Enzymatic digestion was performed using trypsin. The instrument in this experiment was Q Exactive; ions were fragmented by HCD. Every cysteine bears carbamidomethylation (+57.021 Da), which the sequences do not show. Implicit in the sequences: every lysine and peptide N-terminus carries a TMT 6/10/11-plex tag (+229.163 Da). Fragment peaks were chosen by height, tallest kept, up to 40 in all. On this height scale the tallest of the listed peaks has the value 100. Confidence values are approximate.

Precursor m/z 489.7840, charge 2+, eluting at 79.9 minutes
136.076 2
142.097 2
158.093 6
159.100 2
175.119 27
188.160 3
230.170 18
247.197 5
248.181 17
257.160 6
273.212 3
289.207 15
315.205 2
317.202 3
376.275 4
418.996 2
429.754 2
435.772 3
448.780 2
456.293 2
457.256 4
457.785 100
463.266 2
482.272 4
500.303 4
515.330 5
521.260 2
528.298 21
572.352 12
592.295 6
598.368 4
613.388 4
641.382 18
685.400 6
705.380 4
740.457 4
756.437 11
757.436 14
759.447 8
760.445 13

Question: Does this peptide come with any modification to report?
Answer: Yes. Reportable: oxidation on M2.

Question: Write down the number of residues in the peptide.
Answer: A total of 7 residues.

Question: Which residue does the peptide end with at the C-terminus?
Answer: R, that is, arginine.

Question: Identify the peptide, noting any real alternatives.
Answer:
* SM[Oxidation]GAIVR	0.99

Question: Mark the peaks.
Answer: 175.119 (y1); 515.330 (y5); 317.202 (b1); 521.260 (b3); 592.295 (b4); 705.380 (b5); 158.093 (y1-NH3); 257.160 (y2-NH3); 598.368 (y6-CH4SO); 528.298 (b4-CH4SO); 641.382 (b5-CH4SO); 289.207 (a1); 457.785 (precursor-CH4SO++); 230.170 (intact tag)

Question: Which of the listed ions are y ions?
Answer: y1 and y5.

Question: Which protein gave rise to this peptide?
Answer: NAD(P) transhydrogenase, mitochondrial (NNT, Q13423), residues 248 to 254.